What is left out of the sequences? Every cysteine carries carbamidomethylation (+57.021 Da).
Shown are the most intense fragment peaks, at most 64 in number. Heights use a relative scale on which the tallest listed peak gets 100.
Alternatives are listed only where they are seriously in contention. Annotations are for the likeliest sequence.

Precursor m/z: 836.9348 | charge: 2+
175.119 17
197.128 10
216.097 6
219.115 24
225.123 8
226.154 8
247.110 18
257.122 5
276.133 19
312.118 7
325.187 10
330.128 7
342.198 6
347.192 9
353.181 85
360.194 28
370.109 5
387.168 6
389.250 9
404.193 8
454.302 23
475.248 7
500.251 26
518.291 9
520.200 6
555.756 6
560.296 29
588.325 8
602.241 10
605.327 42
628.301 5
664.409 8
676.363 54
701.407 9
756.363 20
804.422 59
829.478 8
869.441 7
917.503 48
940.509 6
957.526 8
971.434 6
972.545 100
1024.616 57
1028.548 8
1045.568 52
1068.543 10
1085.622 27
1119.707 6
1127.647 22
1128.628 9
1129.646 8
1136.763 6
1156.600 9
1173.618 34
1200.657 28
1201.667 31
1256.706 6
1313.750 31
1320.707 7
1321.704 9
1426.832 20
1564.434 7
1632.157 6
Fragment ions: 175.12 y(1) | 197.13 a(2) | 225.12 b(2) | 257.12 int QQ | 276.13 int QF | 325.19 a(3) | 353.18 b(3) | 389.25 y(3) | 404.19 int QFQ | 500.25 b(4) | 518.29 y(4) | 605.33 y(5) | 628.30 b(5) | 676.36 y(6) | 756.36 b(6) | 804.42 y(7) | 869.44 b(7) | 917.50 y(8) | 1028.55 y(9)-NH3 | 1045.57 y(9) | 1068.54 b(9) | 1156.60 y(10)-NH3 | 1173.62 y(10) | 1320.71 y(11) | 1321.70 y(11)+i
Top hit: [Gln->pyro-Glu]-QIQFQQLQASETLR - 99%
Chemical formula: C73H117N21O24 | Calculated mass: 1671.8580 Da | Intensity explained: 48% | Cleavages seen: 11 of 13 | Measured neutral mass: 1671.855 Da | Stretches of unproven order: Q1-I2, T12-L13

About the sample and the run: Taxonomy: Homo sapiens. Recorded for this sample: strain: NB4; material: cells; medium: RPMI-1640; method: label-free nanoLC-MS/MS, Q Exactive, Top10 HCD. Method used for fragmentation: HCD.